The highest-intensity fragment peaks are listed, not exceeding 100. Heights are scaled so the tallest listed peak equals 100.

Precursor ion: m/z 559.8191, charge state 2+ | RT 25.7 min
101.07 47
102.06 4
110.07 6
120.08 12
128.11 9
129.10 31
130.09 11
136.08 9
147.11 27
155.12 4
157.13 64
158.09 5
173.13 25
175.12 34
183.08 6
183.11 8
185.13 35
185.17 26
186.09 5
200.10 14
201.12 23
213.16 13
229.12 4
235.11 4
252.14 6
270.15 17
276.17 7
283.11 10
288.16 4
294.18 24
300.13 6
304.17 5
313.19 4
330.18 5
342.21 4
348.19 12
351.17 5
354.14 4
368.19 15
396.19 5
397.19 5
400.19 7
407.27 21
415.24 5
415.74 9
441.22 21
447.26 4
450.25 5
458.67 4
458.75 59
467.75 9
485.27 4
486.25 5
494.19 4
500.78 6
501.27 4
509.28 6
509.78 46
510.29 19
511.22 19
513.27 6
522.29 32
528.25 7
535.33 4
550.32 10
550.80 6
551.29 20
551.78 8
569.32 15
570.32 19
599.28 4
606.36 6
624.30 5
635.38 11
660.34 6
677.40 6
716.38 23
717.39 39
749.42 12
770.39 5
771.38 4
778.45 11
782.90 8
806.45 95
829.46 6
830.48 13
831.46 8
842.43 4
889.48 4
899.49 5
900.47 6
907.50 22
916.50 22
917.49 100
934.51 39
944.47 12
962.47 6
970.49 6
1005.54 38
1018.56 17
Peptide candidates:
* LAQGNIDLFK (near certain)
Modifications: none; Molecular formula: C51H83N13O15; Precursor error: +9.4 ppm; Bond coverage: 9 of 9; From protein: 4Fe-4S ferredoxin-type, iron-sulphur binding domain protein (DEACI_0458, A0A8S0W6G6); Protein positions: 208-217; Protein's organism: Acididesulfobacillus acetoxydans; Measured neutral mass: 1117.624 Da; Residues the ladder does not order: none
Ion assignments:
m/z 147.11: y1
m/z 294.18: y2
m/z 407.27: y3
m/z 522.29: y4
m/z 635.38: y5
m/z 749.42: y6
m/z 806.45: y7
m/z 934.51: y8
m/z 467.75: y8++
m/z 1005.54: y9
m/z 185.13: b2
m/z 313.19: b3
m/z 129.10: y1-H2O
m/z 130.09: y1-NH3
m/z 276.17: y2-H2O
m/z 916.50: y8-H2O
m/z 458.75: y8-H2O++
m/z 157.13: a2
m/z 300.13: internal-QGN
m/z 400.19: internal-GNID
m/z 101.07: immonium Q
m/z 120.08: immonium F
Another precursor seems to contribute: LVETAAGFLAK (2+), giving b2 213.16, b3 342.21, y5 535.33, y6 606.36, y7 677.40, y8 778.45, y9 907.50

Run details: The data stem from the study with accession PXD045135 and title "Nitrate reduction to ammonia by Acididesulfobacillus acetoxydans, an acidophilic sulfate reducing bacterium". Origin (species): Acididesulfobacillus acetoxydans. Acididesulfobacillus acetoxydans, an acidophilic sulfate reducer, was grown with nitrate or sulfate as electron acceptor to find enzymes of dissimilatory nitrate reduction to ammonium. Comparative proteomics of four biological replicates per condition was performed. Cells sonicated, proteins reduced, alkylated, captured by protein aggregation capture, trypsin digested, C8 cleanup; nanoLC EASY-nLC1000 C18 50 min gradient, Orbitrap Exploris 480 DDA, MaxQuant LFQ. Experimental condition: strain: DSM 29876; material: cells; medium: anoxic basal medium with glycerol and yeast extract; time: mid-exponential phase; treatment: nitrate as electron acceptor (20 mM nitrate). Digestion: trypsin. MS instrument: Orbitrap Exploris 480 | fragmentation: HCD.